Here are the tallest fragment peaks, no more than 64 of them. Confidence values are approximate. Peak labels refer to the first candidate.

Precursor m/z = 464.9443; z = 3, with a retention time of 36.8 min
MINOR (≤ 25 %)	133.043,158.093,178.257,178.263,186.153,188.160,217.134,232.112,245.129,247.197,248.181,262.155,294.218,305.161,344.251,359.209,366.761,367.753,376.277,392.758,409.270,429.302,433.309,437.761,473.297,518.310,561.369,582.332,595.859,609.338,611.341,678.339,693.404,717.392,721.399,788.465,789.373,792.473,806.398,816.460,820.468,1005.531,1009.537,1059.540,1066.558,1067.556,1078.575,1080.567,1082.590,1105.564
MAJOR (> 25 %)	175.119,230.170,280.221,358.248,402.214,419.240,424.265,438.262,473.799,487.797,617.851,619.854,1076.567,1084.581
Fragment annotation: 175.119 is y1, 419.240 is y3, 518.310 is y4, 678.339 is y5, 806.398 is y6, 294.218 is b1(2+), 358.248 is b2(2+), 438.262 is b3(2+), 487.797 is b4(2+), 158.093 is y1-NH3, 305.161 is y2-NH3, 402.214 is y3-NH3, 789.373 is y6-NH3, 133.043 is imm. C(cam), 230.170 is cleaved tag
Putative peptide: [TMT6plex]-K[TMT6plex]QC[Carbamidomethyl]VPFR (99%)
PTMs: a TMT 6/10/11-plex tag on the N-terminus, a TMT 6/10/11-plex tag on K1 and carbamidomethylation on C3
Calculated monoisotopic mass: 1391.8113 Da
Precursor error: -0.2 ppm
Matched intensity: 37%
Bond coverage: 5 of 6
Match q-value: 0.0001
Neutral mass: 1391.811 Da
Residues the ladder does not order: P5-F6

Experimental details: Species: Cricetulus griseus. Sample conditions: tmt channels: CHO-K1-IgG cells, CHL-YN-IgG cells, lung tissue (triplicates); fraction: 24. The proteins underwent trypsin digestion. The fragmentation method was HCD, and the measurements were made on Orbitrap Fusion Lumos.